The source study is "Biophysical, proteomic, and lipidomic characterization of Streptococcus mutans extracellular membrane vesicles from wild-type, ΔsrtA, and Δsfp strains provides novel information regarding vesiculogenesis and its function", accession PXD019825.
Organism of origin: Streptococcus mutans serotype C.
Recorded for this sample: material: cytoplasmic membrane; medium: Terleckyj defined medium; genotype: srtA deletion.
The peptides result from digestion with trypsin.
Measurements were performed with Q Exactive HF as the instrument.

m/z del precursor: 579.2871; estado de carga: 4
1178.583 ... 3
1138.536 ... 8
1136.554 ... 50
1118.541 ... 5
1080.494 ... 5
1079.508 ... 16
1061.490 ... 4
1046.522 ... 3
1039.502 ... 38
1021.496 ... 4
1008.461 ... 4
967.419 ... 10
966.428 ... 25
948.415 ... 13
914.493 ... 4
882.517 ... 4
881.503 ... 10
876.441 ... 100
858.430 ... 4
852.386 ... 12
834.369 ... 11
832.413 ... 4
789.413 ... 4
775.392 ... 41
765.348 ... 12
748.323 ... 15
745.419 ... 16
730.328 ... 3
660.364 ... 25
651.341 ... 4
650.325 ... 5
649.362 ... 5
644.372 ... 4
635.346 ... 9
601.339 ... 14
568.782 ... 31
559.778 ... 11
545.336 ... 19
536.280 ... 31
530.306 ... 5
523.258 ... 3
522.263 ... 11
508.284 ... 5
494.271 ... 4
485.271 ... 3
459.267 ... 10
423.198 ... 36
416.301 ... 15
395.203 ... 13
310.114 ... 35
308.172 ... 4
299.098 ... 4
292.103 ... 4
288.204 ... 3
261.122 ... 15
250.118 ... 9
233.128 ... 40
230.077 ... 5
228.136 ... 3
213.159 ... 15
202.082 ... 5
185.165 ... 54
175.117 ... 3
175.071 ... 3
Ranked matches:
1) VLDGHIINDSNPYTDDEIRK (confidence 99%)
Formula: C99H156N28O36; Calculated mass: 2313.1237 Da; Precursor mass error: -1.9 ppm; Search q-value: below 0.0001; Neutral mass: 2313.119 Da; Order taken from the database: V1-L2, D3-H5, I7-N11, I18-K20
Ions assigned: 416.301 y3; 545.336 y4; 660.364 y5; 775.392 y6; 876.441 y7; 1039.502 y8; 1136.554 y9; 568.782 y9 2+; 213.159 b2; 522.263 b5; 635.346 b6; 1178.583 b11; 858.430 y7-H2O; 1021.496 y8-H2O; 1118.541 y9-H2O; 559.778 y9-H2O 2+; 1046.522 b10-H2O; 185.165 a2; 494.271 a5; 202.082 int. SN; 230.077 int. ND; 233.128 int. PY-CO; 261.122 int. PY; 308.172 int. GHI; 310.114 int. DGH; 423.198 int. LDGH